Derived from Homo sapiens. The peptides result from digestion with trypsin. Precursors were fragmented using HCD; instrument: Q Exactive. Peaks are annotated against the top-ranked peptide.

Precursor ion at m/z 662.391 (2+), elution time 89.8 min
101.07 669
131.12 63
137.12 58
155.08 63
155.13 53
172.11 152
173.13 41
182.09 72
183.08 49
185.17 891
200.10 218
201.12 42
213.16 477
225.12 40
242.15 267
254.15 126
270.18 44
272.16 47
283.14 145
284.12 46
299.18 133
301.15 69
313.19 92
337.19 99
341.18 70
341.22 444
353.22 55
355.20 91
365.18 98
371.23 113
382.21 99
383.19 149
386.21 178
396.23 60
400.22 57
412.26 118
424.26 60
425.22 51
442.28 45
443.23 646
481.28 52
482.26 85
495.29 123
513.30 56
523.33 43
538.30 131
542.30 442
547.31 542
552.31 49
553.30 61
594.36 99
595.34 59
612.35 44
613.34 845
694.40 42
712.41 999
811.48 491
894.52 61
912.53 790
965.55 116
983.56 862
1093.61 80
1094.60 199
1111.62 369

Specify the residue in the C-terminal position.
K (lysine).

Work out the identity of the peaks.
y_1 = 155.13 | y_3 = 299.18 | y_4 = 386.21 | y_5 = 443.23 | y_6 = 542.30 | y_7 = 613.34 | y_8 = 712.41 | y_9 = 811.48 | y_10 = 912.53 | y_11 = 983.56 | y_12 = 1111.62 | b_2 = 213.16 | b_3 = 341.22 | b_4 = 412.26 | b_5 = 513.30 | y_1-H2O = 137.12 | y_5-H2O = 425.22 | y_8-H2O = 694.40 | y_10-H2O = 894.52 | y_11-H2O = 965.55 | y_12-H2O = 1093.61 | y_12-NH3 = 1094.60 | y_12-H2O^2 = 547.31 | b_5-H2O = 495.29 | b_6-H2O = 594.36 | a_2 = 185.17 | int. QA-CO = 172.11 | int. TV-CO = 173.13 | int. QA = 200.10 | int. TV = 201.12 | int. LQ = 242.15 | int. ATV-H2O = 254.15 | int. VVA = 270.18 | int. ATV = 272.16 | int. QAT-H2O = 283.14 | int. QAT = 301.15 | int. LQA = 313.19 | int. ATVV = 371.23 | int. QATV = 400.22 | imm(Q) = 101.07

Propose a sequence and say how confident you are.
1) VLQATVVAVGSGSK(+8) 99%

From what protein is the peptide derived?
10 kDa heat shock protein, mitochondrial (HSPE1, P61604), residues 41 to 54.

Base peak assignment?
Peak at m/z 712.41, assigned y_8: the last 8 residues (VAVGSGSK), charge 1+.